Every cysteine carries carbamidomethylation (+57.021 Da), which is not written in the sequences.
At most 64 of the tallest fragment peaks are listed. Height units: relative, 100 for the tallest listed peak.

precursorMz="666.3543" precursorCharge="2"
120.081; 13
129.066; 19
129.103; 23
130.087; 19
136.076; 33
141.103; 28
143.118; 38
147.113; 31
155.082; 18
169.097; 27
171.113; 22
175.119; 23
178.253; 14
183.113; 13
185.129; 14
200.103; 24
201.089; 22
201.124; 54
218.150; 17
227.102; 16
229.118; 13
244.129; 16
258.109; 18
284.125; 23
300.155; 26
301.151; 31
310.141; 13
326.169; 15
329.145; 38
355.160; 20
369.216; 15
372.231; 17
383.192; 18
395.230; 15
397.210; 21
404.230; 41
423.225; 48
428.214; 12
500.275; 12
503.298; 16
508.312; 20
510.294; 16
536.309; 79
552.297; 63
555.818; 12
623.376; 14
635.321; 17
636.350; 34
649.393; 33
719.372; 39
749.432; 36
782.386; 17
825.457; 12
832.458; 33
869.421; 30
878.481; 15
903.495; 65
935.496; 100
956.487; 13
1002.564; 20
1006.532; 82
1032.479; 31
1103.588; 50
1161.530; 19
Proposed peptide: DLPAGELYNLAR
Confidence: 0.95
Mods: none | Calculated monoisotopic mass: 1330.6881 Da | Precursor error: +4.5 ppm | Share of listed intensity explained: 35% | Bond coverage: 7 of 11 | Observed mass: 1330.694 Da
Assigned peaks: 136.08: immonium Y, 175.12: y1, 201.12: a2, 229.12: b2, 258.11: internal AGE, 300.16: internal GEL, 326.17: b3, 355.16: internal PAGE, 369.22: a4, 397.21: b4, 552.30: y10²⁺, 636.35: y5, 749.43: y6, 878.48: y7, 935.50: y8, 1006.53: y9, 1103.59: y10
Likely interfering peptide: AGAEVALSEVWAK (2+), giving 129.07: b2, 147.11: y1, 200.10: b3, 218.15: y2, 329.15: b4, 404.23: y3, 428.21: b5, 503.30: y4, 719.37: y6, 832.46: y7, 903.50: y8, 1002.56: y9

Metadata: The sample is from Moorella thermoacetica ATCC 39073. The sample: strain: ATCC 39073. The enzyme used for digestion was trypsin. For these measurements the instrument was Orbitrap Fusion Lumos and fragmentation was done by HCD.